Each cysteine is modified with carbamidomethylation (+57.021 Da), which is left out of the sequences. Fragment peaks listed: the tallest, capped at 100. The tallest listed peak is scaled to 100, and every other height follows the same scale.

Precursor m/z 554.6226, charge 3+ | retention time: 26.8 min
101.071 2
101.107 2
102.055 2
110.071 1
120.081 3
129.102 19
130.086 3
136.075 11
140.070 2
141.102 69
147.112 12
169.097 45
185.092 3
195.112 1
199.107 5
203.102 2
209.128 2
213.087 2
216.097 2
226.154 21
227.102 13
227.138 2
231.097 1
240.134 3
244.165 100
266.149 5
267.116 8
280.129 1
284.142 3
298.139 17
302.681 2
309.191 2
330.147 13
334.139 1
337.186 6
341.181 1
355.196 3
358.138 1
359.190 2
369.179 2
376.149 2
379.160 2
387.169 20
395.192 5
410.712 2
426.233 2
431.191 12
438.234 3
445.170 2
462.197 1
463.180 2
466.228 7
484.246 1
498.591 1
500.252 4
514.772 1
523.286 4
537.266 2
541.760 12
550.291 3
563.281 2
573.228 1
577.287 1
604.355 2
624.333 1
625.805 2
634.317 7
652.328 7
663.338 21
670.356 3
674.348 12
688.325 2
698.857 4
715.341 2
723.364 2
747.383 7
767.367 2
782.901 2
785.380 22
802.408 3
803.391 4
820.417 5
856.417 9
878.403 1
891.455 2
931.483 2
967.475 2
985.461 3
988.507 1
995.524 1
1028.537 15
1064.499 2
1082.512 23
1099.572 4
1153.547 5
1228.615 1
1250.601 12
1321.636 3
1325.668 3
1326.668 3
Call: PAPAPEAPKEPAFDPK
Probability correct: 0.99
Modifications: none
Molecular formula: C77H116N18O23
Calculated mass: 1660.8461 Da
Precursor mass error: -0.1 ppm
Intensity explained: 72%
Backbone bonds with an ion: 13 of 15
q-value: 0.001
Protein match: Myosin light chain 4 (MYL4, P12829)
Organism: Homo sapiens
Identified fragments:
101.107  Imm-K
102.055  Imm-E
120.081  Imm-F
129.102  y1-H2O
130.086  y1-NH3
141.102  a2
147.112  y1
169.097  b2
185.092  internal DP-CO
199.107  internal PE-CO
213.087  internal DP
226.154  y2-H2O
227.102  internal PE
227.138  y2-NH3
240.134  internal APA
244.165  y2
266.149  b3
280.129  internal APE-H2O
298.139  internal APE
309.191  a4
334.139  internal AFD
337.186  b4
341.181  y3-H2O
355.196  internal PKE
359.190  y3
369.179  internal APEA
395.192  internal PAPE
426.233  internal EAPK
431.191  internal PAFD
466.228  internal PAPEA
498.591  y14+++
514.772  y9++
523.286  internal PEAPK
550.291  y10++
563.281  b6
634.317  b7
652.328  internal PEAPKE
663.338  y12++
670.356  internal PKEPAF
674.348  y6
698.857  y13++
747.383  y14++
782.901  y15++
785.380  y7-H2O
803.391  y7
931.483  y8
988.507  b10
1028.537  y9
1099.572  y10
1228.615  y11
1325.668  y12
1326.668  y12 iso1

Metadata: Sample: Homo sapiens. Conditions of this sample: material: right atrium biopsy; clinical group: mitral valve regurgitation; fraction: 3. Protein digestion was performed with trypsin. Instrument and fragmentation method: Q Exactive, HCD.